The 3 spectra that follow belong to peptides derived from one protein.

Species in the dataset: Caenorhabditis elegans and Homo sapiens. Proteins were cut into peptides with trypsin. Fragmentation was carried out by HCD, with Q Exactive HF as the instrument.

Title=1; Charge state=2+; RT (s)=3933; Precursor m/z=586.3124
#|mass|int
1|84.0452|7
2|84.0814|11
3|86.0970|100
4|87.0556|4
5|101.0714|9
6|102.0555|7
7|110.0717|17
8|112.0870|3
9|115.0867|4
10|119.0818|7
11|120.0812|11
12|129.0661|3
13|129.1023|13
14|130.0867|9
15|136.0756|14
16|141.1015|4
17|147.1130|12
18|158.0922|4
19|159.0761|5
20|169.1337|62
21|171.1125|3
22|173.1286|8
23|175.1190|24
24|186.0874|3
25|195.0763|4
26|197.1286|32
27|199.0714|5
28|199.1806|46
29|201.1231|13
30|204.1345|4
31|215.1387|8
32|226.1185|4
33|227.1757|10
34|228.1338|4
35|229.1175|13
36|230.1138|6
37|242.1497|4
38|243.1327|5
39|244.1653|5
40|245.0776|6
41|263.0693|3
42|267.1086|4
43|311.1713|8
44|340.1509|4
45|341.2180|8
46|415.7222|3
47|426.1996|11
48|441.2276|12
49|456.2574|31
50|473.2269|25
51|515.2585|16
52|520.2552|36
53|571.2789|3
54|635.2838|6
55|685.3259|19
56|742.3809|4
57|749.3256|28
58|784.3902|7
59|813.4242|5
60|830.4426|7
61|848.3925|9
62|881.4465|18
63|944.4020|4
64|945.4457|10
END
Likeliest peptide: LIPVNDPTM(+15.99)R
Certainty: 99%
Peak identities:
| m/z | ion |
|---|---|
| 86.0970 | immonium L/I |
| 87.0556 | immonium N |
| 112.0870 | immonium R-NH3 |
| 158.0922 | y1-NH3 |
| 175.1190 | y1 |
| 199.1806 | a2 |
| 227.1757 | b2 |
| 311.1713 | int. PVN |
| 426.1996 | int. PVND |
| 441.2276 | y8-CH4SO²⁺ |
| 456.2574 | y4-CH4SO |
| 473.2269 | y8²⁺ |
| 520.2552 | y4 |
| 635.2838 | y5 |
| 685.3259 | y6-CH4SO |
| 749.3256 | y6 |
| 784.3902 | y7-CH4SO |
| 848.3925 | y7 |
| 881.4465 | y8-CH4SO |
| 945.4457 | y8 |

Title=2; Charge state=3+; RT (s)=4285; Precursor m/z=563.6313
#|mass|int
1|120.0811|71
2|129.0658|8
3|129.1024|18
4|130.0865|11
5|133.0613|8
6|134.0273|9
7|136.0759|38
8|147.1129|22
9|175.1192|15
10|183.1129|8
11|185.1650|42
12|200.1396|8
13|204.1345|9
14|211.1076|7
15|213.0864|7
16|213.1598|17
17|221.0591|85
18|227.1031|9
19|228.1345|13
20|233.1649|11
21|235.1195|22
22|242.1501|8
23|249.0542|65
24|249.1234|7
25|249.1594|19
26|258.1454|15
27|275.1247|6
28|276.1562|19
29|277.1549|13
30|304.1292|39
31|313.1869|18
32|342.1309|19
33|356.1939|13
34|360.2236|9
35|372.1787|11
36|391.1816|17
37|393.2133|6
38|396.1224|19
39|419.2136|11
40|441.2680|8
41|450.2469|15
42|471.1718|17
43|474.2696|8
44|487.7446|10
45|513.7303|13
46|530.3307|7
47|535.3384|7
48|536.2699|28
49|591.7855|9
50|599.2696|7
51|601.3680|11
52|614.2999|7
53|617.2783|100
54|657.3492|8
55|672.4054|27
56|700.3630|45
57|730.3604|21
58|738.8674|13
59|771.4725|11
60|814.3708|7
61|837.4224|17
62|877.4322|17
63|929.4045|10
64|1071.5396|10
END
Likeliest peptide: VLYLEPHHPEGLER
Certainty: 99%
Peak identities:
| m/z | ion |
|---|---|
| 136.0759 | immonium Y |
| 175.1192 | y1 |
| 185.1650 | a2 |
| 213.1598 | b2 |
| 372.1787 | int. PHH |
| 419.2136 | y7²⁺ |
| 474.2696 | y4 |
| 487.7446 | y8²⁺ |
| 536.2699 | y9²⁺ |
| 591.7855 | y10-H2O²⁺ |
| 700.3630 | y6 |
| 738.8674 | y12²⁺ |
| 837.4224 | y7 |
| 1071.5396 | y9 |

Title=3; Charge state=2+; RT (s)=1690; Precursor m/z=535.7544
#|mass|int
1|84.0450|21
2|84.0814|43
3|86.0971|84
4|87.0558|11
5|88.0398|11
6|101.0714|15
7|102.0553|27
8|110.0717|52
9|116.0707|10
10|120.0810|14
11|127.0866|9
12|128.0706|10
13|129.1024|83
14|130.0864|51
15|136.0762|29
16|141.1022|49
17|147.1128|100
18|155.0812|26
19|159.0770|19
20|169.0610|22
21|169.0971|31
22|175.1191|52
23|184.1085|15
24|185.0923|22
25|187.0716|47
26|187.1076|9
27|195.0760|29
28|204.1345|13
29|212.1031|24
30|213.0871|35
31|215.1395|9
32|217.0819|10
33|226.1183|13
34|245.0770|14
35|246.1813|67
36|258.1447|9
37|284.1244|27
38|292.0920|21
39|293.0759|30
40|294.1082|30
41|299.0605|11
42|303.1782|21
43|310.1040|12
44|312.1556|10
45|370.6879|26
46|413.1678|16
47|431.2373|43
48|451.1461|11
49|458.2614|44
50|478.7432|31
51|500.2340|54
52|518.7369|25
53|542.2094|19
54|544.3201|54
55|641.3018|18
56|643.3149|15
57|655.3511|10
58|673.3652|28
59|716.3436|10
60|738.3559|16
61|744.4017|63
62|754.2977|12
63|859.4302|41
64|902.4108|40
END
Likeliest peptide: APGEEEPDVK
Certainty: 99%
Peak identities:
| m/z | ion |
|---|---|
| 84.0450 | immonium E-H2O |
| 84.0814 | immonium K-NH3 |
| 88.0398 | immonium D |
| 102.0553 | immonium E |
| 129.1024 | y1-H2O |
| 130.0864 | y1-NH3 |
| 141.1022 | a2 |
| 147.1128 | y1 |
| 169.0971 | b2 |
| 226.1183 | b3 |
| 246.1813 | y2 |
| 284.1244 | int. PGE |
| 312.1556 | int. PDV |
| 413.1678 | int. PGEE |
| 458.2614 | y4 |
| 500.2340 | y9²⁺ |
| 542.2094 | int. PGEEE |
| 716.3436 | y6 |
| 902.4108 | y8 |
Another precursor seems to contribute: NPDAELQQR (2+), giving y1 175.1191, b2 212.1031, y2 303.1782, y3 431.2373, y4 544.3201, y5 673.3652, y6 744.4017, y7 859.4302

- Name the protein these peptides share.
  Kettin homolog (ketn-1, V6CLP5, Caenorhabditis elegans).